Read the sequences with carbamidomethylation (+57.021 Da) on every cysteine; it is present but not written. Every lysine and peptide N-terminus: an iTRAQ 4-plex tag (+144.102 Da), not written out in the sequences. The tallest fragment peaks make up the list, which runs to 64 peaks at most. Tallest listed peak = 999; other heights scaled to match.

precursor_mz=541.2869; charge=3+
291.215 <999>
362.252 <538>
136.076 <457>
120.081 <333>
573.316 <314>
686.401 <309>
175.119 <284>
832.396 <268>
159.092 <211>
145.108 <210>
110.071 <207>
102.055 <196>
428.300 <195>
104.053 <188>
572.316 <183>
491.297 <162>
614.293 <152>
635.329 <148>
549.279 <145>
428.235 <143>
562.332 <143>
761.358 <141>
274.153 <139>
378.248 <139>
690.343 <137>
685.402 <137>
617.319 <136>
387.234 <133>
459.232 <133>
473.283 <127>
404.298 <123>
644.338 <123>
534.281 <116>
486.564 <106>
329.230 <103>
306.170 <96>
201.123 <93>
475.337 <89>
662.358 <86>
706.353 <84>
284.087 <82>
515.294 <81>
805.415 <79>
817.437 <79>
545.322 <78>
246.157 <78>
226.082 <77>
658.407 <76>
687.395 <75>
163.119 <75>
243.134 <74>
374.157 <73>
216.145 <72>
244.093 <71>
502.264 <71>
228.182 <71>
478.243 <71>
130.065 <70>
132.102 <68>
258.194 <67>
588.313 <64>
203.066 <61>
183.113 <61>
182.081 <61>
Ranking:
  EIWLMNEAEAK (99%)
Modifications: only the fixed ones
Molecular formula: C67[13C]6H116N16[15N]2O21S
Monoisotopic mass: 1620.8425 Da
Matched intensity: 42%
Protein match: Dynein regulatory complex protein 1 (Drc1, Q3USS3)
Protein's organism: Mus musculus
Observed mass: 1620.839 Da
What each peak is: 291.215 y1, 362.252 y2, 573.316 b3, 686.401 b4, 159.092 imm W, 145.108 intact tag, 102.055 imm E, 104.053 imm M, 491.297 y3, 562.332 y4, 274.153 b1, 387.234 b2, 473.283 y3-H2O, 805.415 y6, 817.437 b5, 545.322 a3, 246.157 a1, 658.407 a4

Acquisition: The sample under study is from Mus musculus. Sample conditions: material: sperm; itraq mix: Cmtm4 knockout and wild type. The protein sample was treated with trypsin for digestion. Instrument: Q Exactive.